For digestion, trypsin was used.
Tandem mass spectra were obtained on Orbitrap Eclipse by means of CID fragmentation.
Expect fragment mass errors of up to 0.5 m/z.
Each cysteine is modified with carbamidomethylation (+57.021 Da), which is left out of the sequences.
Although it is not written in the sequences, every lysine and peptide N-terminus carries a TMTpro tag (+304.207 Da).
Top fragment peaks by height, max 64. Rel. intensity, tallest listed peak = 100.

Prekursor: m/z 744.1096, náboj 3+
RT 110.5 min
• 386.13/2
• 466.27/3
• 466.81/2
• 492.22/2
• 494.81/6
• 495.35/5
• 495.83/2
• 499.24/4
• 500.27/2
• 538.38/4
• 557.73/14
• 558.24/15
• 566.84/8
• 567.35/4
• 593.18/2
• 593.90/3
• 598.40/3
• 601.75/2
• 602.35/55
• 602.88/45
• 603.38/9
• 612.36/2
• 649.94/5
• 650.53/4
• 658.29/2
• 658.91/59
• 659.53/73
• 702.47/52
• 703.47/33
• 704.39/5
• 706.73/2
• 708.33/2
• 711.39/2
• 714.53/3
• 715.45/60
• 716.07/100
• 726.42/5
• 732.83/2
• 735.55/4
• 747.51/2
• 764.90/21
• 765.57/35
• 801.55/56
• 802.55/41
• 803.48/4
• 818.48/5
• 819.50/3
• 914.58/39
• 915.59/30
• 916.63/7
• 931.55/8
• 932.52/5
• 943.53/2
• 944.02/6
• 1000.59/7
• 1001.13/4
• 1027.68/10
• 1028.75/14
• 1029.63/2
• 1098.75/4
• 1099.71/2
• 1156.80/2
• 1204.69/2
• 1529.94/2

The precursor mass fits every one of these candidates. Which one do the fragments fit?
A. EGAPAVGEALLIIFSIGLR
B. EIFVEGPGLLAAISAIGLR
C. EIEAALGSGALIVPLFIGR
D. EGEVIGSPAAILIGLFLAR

EIEAALGSGALIVPLFIGR, candidate C.

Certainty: confident, 99%
Marked peaks: 557.73 -> b9-H2O^2, 566.84 -> b9^2, 602.35 -> b10^2, 658.29 -> b3-H2O, 658.91 -> b11^2, 702.47 -> y6, 715.45 -> b12^2, 747.51 -> b4, 764.90 -> b13^2, 801.55 -> y7, 818.48 -> b5, 819.50 -> b5+i, 914.58 -> y8, 931.55 -> b6, 932.52 -> b6+i, 1027.68 -> y9, 1028.75 -> b18^2, 1098.75 -> y10, 1099.71 -> y10+i